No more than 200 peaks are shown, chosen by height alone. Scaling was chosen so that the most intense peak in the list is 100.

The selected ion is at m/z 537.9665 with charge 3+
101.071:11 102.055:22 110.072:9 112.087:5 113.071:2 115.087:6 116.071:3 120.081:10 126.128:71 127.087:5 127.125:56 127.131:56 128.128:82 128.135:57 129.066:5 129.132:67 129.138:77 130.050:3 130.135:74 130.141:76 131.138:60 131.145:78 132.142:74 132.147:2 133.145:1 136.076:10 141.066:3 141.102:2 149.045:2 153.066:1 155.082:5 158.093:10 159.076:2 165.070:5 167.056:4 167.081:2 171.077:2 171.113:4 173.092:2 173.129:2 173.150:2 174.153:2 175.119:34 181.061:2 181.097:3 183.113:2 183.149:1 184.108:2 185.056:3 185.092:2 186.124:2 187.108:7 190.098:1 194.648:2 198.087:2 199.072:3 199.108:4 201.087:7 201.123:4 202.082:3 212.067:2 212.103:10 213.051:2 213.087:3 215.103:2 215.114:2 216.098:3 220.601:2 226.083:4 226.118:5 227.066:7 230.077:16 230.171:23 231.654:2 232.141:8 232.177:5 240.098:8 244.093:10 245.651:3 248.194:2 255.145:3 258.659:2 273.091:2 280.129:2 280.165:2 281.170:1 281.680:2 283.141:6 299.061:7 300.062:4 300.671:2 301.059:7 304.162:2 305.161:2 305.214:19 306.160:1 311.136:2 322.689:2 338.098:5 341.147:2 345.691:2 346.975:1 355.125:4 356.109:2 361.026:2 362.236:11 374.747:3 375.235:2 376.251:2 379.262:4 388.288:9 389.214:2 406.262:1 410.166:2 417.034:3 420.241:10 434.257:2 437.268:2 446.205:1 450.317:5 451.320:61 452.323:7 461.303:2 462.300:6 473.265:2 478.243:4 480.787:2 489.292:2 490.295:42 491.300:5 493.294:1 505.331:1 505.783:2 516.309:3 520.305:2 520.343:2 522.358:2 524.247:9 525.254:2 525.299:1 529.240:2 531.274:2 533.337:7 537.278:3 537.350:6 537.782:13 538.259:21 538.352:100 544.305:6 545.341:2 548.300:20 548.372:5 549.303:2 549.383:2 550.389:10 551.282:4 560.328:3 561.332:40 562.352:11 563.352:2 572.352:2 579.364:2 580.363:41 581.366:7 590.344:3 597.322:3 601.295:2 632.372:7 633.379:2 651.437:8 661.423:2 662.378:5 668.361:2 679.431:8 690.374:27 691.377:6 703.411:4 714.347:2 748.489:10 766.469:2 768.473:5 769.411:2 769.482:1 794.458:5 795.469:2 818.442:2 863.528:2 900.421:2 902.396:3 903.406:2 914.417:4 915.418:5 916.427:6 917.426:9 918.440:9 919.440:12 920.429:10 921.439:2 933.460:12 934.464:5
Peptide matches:
* (+304.21)-GQAEQDVEK(+304.21) 99%
PTMs: a TMTpro tag on the N-terminus and a TMTpro tag on K9 | Chemical formula: C56[13C]14H116N14[15N]4O24 | Calculated mass: 1610.8761 Da | Precursor error: +1.0 ppm | Bond coverage: 8 of 8 | Observed mass: 1610.878 Da | Order not shown by the fragments: none
Peaks accounted for: 101.071 -> Imm-Q, 102.055 -> Imm-E, 126.128 -> reporter, 127.125 -> reporter, 127.131 -> reporter, 128.128 -> reporter, 128.135 -> reporter, 129.132 -> reporter, 129.138 -> reporter, 130.135 -> reporter, 130.141 -> reporter, 131.138 -> reporter, 131.145 -> reporter, 132.142 -> reporter, 132.147 -> reporter, 133.145 -> reporter, 281.680 -> y2-H2O^2, 305.214 -> whole tag, 362.236 -> b1, 451.320 -> y1, 452.323 -> y1 iso1, 462.300 -> a2, 473.265 -> b2-NH3, 490.295 -> b2, 491.300 -> b2 iso1, 533.337 -> a3, 544.305 -> b3-NH3, 561.332 -> b3, 562.352 -> y2-H2O, 563.352 -> y2-H2O iso1, 580.363 -> y2, 581.366 -> y2 iso1, 661.423 -> y3-H2O, 662.378 -> a4, 679.431 -> y3, 690.374 -> b4, 691.377 -> b4 iso1, 794.458 -> y4, 916.427 -> b6-NH3, 933.460 -> b6, 934.464 -> b6 iso1

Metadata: Source species: Arabidopsis thaliana. Recorded for this sample: material: seedlings; medium: MS solid medium. The proteins had been digested by trypsin. Spectra were acquired by HCD fragmentation; the instrument was Q Exactive HF.